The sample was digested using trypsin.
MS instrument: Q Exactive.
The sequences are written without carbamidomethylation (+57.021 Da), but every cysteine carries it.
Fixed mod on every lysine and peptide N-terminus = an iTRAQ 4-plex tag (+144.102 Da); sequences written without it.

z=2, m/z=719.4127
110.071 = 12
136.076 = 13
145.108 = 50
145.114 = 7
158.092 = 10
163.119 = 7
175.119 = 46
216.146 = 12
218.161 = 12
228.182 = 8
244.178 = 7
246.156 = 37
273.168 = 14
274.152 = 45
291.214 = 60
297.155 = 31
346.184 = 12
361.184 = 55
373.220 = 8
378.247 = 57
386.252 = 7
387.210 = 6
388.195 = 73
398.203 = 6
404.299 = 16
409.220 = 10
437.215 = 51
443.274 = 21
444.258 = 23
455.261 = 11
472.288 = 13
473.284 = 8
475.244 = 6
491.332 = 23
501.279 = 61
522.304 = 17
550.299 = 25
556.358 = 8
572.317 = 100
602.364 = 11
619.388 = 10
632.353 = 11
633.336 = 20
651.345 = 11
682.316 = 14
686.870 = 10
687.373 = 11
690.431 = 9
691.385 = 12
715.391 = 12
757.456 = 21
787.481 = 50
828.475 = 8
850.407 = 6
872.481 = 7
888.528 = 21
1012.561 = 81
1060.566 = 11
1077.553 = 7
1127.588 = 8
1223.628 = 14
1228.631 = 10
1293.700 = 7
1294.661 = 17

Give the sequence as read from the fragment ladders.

Converting the precursor at m/z 719.4127 (2+) to neutral mass gives 1436.811 Da.

y ions, from the C-terminus, starting at water plus a proton (19.018):
y1 291.214: +272.196 = K(+144.10)
y2 378.247: +87.033 = S
y3 491.332: +113.085 = L/I
y4 619.388: +128.056 = Q
y5 690.431: +71.043 = A
y6 787.481: +97.050 = P
y7 888.528: +101.047 = T
From the final y ion to the whole peptide (MH+): 549.29 = an open gap

The b ladder begins at 1.007 (a proton) and is read from the N-terminus:
b1 274.152: +273.145 = E with the terminal +144.10
b2 437.215: +163.063 = Y
b3 550.299: +113.084 = L/I
b4 651.345: +101.046 = T
b? 1060.566: +409.221 = an open gap
Subtracting water and the last b ion from MH+: 359.24 = perhaps K(+144.10) + S (order unknown)

The matched sequence, EYITPAQISK, has a theoretical mass of 1436.812 Da. These steps cannot tell L from I.

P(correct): 0.99
Fragment assignments:
ion	m/z
y1	291.214
y2	378.247
b2	437.215
y6	787.481
whole tag	145.108
b1	274.152
a1	246.156
int. PAQ	297.155
b3	550.299
y3	491.332
y7	888.528
b4-H2O	633.336
a3	522.304
immonium Y	136.076
b8	1060.566
b4	651.345
y4-NH3	602.364
a2	409.220
y4	619.388
y5	690.431
int. TPAQ	398.203